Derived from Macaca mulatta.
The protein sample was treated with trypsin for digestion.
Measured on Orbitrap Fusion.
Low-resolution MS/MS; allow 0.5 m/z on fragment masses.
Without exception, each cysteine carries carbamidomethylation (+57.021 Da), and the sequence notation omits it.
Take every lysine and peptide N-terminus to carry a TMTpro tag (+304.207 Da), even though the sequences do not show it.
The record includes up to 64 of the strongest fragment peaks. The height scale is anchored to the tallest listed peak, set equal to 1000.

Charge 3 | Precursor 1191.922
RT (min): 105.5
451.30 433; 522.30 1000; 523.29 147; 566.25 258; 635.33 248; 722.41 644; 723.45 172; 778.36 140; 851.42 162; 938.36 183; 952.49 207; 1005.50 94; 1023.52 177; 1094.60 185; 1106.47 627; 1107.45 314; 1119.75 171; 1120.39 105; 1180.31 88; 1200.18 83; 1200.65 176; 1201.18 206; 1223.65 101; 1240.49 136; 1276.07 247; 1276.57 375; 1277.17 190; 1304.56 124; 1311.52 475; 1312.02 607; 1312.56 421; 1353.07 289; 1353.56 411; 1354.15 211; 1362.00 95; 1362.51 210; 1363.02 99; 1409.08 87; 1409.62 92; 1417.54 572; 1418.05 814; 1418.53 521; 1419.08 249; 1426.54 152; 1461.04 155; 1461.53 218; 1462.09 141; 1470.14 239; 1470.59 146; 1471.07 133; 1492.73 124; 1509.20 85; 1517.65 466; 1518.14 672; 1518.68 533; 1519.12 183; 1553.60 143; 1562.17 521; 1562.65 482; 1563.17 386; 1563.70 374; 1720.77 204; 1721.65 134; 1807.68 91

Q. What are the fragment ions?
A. y1 = 451.30 | y2 = 522.30 | y2 isotope = 523.29 | b2 = 566.25 | y3 or a3 = 635.33 | y4 = 722.41 | y4 isotope = 723.45 | b4 = 778.36 | y5 = 851.42 | b5 = 938.36 | y6 = 952.49 | b16++ or y7-H2O = 1005.50 | y7 = 1023.52 | y8 = 1094.60 | b7 = 1106.47 | b7 isotope = 1107.45 | b18++ = 1119.75 | y9 = 1223.65 | b20++ = 1240.49 | b21++ = 1276.07 | b9 = 1304.56 | b22++ = 1312.02 | b23-H2O++ = 1353.07 | b23++ = 1362.51 | b24-H2O++ = 1417.54 | b24++ = 1426.54 | b25++ = 1470.14 | b11 = 1492.73 | b26-H2O++ = 1517.65 | b27++ = 1562.17 | b13 = 1720.77 | b13 isotope = 1721.65 | b14 = 1807.68

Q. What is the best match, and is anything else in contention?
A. TCPDCPAPTSTDLSSDEVLEAATESLAK
Posterior probability: 99%
Close rivals: none